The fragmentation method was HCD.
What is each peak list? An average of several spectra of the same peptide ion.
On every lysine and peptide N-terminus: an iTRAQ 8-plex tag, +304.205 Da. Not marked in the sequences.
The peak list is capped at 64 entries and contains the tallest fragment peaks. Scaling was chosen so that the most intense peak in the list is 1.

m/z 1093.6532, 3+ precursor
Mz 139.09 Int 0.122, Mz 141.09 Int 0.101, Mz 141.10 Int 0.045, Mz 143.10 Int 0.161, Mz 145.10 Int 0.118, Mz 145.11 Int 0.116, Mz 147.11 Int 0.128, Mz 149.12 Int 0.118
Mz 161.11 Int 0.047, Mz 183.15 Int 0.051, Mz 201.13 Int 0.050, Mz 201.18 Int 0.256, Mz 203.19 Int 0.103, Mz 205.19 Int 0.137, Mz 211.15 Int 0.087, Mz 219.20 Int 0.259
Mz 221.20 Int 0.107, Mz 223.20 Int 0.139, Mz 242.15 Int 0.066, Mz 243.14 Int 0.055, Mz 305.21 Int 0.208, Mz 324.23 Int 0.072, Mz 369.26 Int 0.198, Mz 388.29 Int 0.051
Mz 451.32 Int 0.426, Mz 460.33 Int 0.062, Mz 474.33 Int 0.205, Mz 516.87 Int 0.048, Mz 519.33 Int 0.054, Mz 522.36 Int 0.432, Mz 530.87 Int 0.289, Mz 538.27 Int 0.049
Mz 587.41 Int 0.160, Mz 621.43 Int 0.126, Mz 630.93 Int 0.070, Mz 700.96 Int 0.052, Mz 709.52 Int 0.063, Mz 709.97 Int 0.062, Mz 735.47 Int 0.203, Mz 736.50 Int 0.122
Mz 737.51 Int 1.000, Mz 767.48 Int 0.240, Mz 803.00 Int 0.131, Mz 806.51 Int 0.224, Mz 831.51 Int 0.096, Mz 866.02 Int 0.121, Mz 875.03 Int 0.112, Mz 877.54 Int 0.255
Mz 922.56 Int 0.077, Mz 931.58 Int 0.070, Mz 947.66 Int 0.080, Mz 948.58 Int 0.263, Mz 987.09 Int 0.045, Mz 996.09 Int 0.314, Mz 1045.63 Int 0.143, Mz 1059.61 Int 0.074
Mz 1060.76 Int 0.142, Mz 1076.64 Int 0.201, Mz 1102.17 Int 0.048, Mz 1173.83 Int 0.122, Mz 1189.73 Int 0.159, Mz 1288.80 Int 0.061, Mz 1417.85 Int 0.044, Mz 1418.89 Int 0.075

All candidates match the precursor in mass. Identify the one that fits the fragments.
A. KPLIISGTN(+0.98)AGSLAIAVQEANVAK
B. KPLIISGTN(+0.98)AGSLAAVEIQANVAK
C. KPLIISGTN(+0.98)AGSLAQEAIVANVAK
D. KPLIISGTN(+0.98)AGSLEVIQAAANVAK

KPLIISGTN(+0.98)AGSLEVIQAAANVAK, option D. Matches among the b and y ions: 22 for A, 22 for B, 22 for C and 28 for D.

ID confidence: secure, 99%
Marked peaks: int(PL-CO) (183.15) | int(IS) (201.13) | int(PL) (211.15) | int(IQ) (242.15) | int(LE) (243.14) | cleaved tag (305.21) | int(PLI) (324.23) | b1++ (369.26) | y1+ (451.32) | b3++ (474.33) | y2+ (522.36) | b4++ (530.87) | b5++ (587.41) | y3+ (621.43) | b6++ (630.93) | b8-H2O++ (700.96) | a1+ (709.52) | b8++ (709.97) | y4+ (735.47) | b1+ (737.51) | b9++ (767.48) | b10++ (803.00) | y5+ (806.51) | b11++ (831.51) | b12-H2O++ (866.02) | b12++ (875.03) | y6+ (877.54) | b13-H2O++ (922.56) | b13++ (931.58) | b3+ (947.66) | y7+ (948.58) | b14-H2O++ (987.09) | b14++ (996.09) | b15++ (1045.63) | y8-NH3+ (1059.61) | y8+ (1076.64) | b16++ (1102.17) | b5+ (1173.83) | y9+ (1189.73) | y10+ (1288.80) | y11+ (1417.85)